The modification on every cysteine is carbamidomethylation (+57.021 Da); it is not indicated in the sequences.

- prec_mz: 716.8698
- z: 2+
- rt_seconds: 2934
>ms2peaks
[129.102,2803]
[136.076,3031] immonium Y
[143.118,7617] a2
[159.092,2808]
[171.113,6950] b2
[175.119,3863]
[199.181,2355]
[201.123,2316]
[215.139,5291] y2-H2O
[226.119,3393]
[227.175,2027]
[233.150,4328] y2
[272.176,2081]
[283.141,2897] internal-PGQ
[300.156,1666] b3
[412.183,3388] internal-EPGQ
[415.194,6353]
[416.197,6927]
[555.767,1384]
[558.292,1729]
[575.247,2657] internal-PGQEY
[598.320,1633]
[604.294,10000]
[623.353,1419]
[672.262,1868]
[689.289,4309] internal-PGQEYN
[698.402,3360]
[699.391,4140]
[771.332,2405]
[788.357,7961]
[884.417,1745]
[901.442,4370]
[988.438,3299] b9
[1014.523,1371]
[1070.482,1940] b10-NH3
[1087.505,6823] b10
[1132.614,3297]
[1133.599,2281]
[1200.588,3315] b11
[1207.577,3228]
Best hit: GLEPGQEYNVLLT
Posterior probability: 90%
PTMs: none; Formula: C64H101N15O22; Precursor mass error: +0.3 ppm; Protein: Tenascin (TNC, P24821); Peptide ends: one end was not made by the enzyme

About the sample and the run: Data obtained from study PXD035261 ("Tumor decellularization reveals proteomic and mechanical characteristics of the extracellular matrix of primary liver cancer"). This one is from Homo sapiens. The peptides come from proteins digested with trypsin. Spectra were recorded on Orbitrap Fusion Lumos using HCD fragmentation.